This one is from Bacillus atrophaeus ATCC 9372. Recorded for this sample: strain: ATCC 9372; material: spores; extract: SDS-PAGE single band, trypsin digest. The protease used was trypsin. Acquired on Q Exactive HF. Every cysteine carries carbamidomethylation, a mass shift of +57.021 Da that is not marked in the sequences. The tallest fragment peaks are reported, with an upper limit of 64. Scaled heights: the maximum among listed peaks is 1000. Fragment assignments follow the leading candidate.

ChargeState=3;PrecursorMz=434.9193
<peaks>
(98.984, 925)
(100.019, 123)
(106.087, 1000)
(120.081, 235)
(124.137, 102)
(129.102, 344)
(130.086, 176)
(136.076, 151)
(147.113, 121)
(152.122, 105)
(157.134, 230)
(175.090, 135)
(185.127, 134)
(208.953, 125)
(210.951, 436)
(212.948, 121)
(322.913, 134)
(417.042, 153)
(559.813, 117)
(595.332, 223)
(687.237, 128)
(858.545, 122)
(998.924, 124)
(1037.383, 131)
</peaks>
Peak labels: {"129.102": "y1-18", "130.086": "y1-17", "147.113": "y1", "157.134": "a2", "185.127": "b2", "559.813": "y9^2+", "595.332": "y10^2+", "858.545": "y7"}
Matches:
  IAMEILRDITK: good, 90%
PTMs: none | Molecular formula: C57H103N15O17S | Monoisotopic mass: 1301.7377 Da | Taxon: Bacillus atrophaeus | Stretches of unproven order: M3-E4, I5-T10